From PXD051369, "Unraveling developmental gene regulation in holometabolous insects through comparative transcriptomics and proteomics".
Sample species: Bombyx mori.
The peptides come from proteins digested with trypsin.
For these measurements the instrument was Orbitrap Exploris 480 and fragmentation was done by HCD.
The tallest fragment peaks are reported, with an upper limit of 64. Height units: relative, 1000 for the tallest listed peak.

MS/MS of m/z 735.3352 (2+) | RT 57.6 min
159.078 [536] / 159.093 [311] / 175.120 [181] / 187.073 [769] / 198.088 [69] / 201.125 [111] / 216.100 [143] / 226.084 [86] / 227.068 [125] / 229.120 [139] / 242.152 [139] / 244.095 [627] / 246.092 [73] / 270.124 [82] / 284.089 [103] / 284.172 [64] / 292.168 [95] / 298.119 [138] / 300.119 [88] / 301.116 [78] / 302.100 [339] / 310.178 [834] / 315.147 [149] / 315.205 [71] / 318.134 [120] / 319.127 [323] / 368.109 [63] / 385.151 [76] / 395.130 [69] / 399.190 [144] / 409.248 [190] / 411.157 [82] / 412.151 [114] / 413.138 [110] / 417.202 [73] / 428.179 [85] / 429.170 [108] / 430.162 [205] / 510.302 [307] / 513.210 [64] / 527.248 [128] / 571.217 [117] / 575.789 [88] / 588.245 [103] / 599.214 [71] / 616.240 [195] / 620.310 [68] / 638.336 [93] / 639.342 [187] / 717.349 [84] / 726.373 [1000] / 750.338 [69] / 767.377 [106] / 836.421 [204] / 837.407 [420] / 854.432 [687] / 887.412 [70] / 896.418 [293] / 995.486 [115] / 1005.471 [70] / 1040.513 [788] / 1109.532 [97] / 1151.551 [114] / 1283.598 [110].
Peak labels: 310.178 is y2 +YK | 409.248 is y3 +V | 639.342 is y5 +ET | 726.373 is y6 +S | 854.432 is y7 +Q | 1040.513 is y8 +W | 1283.598 is y10 +DQ | 187.073 is b2 +GE | 302.100 is b3 +D | 430.162 is b4 +Q | 616.240 is b5 +W | 292.168 is y2-H2O | 836.421 is y7-H2O | 837.407 is y7-NH3 | 1151.551 is y9-NH3 | 575.789 is y9-H2O++ | 284.089 is b3-H2O | 412.151 is b4-H2O | 413.138 is b4-NH3 | 599.214 is b5-NH3 | 159.078 is a2 | 588.245 is a5 | 198.088 is int QS-H2O | 201.125 is int TV | 216.100 is int QS | 244.095 is int DQ | 300.119 is int SET-H2O | 315.147 is int QW | 318.134 is int SET | 417.202 is int SETV | 159.093 is imm(W)
Matches: {"GEDQWQSETVYK": 0.99}
PTMs: none
Theoretical neutral mass: 1468.6470 Da
Error: +6.0 ppm
Explained intensity: 70%
Peptide ends: one end was not made by the enzyme
Order not fixed by the main ion series: G1-E2, E8-T9, Y11-K12